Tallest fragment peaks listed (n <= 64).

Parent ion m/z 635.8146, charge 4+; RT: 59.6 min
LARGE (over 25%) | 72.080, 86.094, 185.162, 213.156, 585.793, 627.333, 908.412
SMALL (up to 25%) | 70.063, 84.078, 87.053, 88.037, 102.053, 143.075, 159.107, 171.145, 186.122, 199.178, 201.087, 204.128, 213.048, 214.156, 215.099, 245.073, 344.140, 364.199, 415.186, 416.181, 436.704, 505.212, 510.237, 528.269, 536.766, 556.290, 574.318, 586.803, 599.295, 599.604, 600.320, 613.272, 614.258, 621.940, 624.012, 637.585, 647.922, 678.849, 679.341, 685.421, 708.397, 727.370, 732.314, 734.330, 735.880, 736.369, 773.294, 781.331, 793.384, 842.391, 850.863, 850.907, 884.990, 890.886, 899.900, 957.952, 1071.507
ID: LVVDEAVNDDNSVVSLHPETMEK
Confidence in the match: 90%
Mods: none
Calculated monoisotopic mass: 2539.2112 Da
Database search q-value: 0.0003
Source protein: Cell division cycle protein 48-like protein (L484_024355, W9RWY6)
Neutral mass: 2539.229 Da
Stretches of unproven order: L1-V2, V3-E5, V7-N8, S12-V13, S15-H17, P18-K23
Explained peaks:
* 70.063 = imm P
* 72.080 = imm V
* 86.094 = imm L/I
* 185.162 = a2
* 201.087 = int. EA
* 213.156 = b2
* 556.290 = b5
* 585.793 = y10^2
* 627.333 = b6
* 678.849 = y12^2
* 708.397 = b7-H2O
* 734.330 = y6
* 735.880 = y13^2
* 793.384 = y14^2
* 842.391 = y15-NH3^2
* 850.907 = y15^2
* 1071.507 = y9

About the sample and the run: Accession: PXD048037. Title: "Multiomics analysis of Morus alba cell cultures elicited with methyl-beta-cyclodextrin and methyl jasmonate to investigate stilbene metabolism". The sample analysed here came from Morus alba. Conditions of this sample: material: suspension culture cells; extract: total protein, phenol extraction, tryptic digest. Proteins were digested with trypsin. The spectra come from 6550 iFunnel Q-TOF LC/MS, and fragmentation was by CID.